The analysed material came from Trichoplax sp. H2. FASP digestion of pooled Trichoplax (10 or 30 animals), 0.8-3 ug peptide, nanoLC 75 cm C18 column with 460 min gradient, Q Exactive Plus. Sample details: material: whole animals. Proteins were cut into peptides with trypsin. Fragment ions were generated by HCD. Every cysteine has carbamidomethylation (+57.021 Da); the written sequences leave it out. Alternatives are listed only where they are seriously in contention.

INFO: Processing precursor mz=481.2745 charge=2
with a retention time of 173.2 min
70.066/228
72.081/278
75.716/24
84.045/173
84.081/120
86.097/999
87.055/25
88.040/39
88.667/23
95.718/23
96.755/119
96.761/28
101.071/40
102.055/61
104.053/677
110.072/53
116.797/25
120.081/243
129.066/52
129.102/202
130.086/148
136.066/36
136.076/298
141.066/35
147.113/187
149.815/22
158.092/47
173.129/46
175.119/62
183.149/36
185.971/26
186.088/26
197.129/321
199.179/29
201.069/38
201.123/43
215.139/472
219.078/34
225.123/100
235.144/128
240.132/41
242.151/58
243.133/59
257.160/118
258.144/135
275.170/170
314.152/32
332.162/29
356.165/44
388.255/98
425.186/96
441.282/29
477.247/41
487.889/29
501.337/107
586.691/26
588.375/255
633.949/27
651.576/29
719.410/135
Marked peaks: 147.113 y1+ +K | 275.170 y2+ +Q | 388.255 y3+ +I | 501.337 y4+ +L | 588.375 y5+ +S | 719.410 y6+ +M | 243.133 b2+ +EL | 129.102 y1-H2O+ | 130.086 y1-NH3+ | 257.160 y2-H2O+ | 258.144 y2-NH3+ | 225.123 b2-H2O+ | 356.165 b3-H2O+ | 102.055 a1+ | 215.139 a2+ | 173.129 internal SL-CO | 201.069 internal MS-H2O | 201.123 internal SL | 219.078 internal MS | 242.151 internal IQ | 314.152 internal LMS-H2O | 332.162 internal LMS | 84.045 imm E-H2O | 84.081 imm K-NH3 | 86.097 imm L/I | 101.071 imm Q | 104.053 imm M
Leading candidate: ELMSLIQK
Probability: 99%
Modified residues: none | Elemental formula: C42H76N10O13S | Theoretical neutral mass: 960.5314 Da | Error: +3.2 ppm | Backbone bonds with an ion: 6 of 7 | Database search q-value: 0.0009 | Protein match: 30S ribosomal protein S3, chloroplastic (TRIADDRAFT_38207, B3S7B3) | Location: 69-76 | Neutral mass: 960.534 Da | Order taken from the database: E1-L2